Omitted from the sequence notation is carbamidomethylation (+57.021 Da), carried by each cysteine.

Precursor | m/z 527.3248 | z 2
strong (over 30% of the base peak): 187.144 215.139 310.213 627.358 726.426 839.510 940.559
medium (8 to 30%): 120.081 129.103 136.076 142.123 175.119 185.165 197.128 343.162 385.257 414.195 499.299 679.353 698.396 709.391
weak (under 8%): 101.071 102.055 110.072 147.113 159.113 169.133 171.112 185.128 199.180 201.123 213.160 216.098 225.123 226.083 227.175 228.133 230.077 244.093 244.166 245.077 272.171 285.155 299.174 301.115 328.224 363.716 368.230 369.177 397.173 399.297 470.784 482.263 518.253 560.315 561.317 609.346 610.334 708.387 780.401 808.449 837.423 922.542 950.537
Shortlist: {"ITLVQNPIR": 0.99}
Modifications: none
Theoretical neutral mass: 1052.6342 Da
Error: +0.8 ppm
Intensity explained: 69%
Cleavages seen: 7 of 8
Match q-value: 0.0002
Protein: Lipoprotein (VC_0132, Q9KVL0)
Location: 437-445
Precursor neutral mass: 1052.635 Da
Order taken from the database: P7-I8
Peak assignments:
175.119,y1
385.257,y3
499.299,y4
627.358,y5
726.426,y6
363.716,y6 2+
839.510,y7
940.559,y8
470.784,y8 2+
215.139,b2
328.224,b3
368.230,y3-NH3
610.334,y5-NH3
922.542,y8-H2O
197.128,b2-H2O
310.213,b3-H2O
187.144,a2
185.165,int(LV-CO)
213.160,int(LV)
228.133,int(VQ)
101.071,imm. Q

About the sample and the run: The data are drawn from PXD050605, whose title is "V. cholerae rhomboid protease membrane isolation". The sample was obtained from Vibrio cholerae O1 biovar El Tor str. N16961. Cells lysed by French Press, membranes pelleted by ultracentrifugation, SDS-PAGE gel cut into 10 bands, in-gel trypsin digestion, nanoLC-MS/MS on Orbitrap Fusion Lumos, data-dependent acquisition. Sample details: strain: N16961; material: membrane fraction; fraction: gel band 10. Enzyme used for proteolysis: trypsin. Data acquired on Orbitrap Fusion Lumos.